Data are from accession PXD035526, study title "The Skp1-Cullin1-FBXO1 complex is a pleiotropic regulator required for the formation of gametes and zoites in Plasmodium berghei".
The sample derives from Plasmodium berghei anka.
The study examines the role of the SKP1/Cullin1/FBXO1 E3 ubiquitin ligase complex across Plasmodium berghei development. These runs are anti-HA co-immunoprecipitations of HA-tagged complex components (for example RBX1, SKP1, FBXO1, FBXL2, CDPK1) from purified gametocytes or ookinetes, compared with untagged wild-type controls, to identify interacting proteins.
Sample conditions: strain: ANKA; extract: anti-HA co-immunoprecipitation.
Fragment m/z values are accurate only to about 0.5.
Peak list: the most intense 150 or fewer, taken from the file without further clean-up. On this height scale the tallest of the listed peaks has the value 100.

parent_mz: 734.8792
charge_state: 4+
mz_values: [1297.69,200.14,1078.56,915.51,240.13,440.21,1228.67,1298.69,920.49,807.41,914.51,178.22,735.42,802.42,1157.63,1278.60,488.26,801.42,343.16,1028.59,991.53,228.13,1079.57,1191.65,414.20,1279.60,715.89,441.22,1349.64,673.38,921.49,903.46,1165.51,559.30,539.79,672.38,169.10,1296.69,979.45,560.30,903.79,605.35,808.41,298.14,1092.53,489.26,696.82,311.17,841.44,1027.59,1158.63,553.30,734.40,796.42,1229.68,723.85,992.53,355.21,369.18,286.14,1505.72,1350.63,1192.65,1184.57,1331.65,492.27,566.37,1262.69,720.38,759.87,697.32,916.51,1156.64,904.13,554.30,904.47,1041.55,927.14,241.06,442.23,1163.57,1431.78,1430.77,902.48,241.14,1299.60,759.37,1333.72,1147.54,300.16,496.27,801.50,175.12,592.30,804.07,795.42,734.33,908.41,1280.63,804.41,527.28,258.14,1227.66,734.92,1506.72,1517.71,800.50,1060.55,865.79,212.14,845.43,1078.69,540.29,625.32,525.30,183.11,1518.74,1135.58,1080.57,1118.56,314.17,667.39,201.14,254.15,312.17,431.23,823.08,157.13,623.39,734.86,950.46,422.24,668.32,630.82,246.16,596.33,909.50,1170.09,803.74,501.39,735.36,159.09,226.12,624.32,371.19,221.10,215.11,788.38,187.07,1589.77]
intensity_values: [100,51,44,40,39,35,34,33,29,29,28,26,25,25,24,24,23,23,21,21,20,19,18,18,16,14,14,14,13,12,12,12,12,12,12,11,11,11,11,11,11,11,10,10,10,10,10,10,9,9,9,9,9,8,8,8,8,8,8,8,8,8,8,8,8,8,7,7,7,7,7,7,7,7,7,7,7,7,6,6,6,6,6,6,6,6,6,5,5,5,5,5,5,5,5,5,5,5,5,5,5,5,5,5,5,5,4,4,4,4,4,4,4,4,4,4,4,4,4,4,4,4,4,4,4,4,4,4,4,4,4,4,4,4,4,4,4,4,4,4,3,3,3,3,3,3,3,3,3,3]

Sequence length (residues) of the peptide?
26 residues.

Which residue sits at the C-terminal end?
Arginine (R)

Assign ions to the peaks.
{"175.12": "y1", "673.38": "y7", "1430.77": "y13", "715.89": "y13++", "311.17": "b2", "605.35": "b10++", "1078.56": "b9-H2O", "1191.65": "b10-H2O", "1278.60": "a11", "1431.78": "y13 13C"}

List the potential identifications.
1. YM[+15.9949]TKLNDITIPSLHVDT[+79.9663]KPLALGGSR 0.85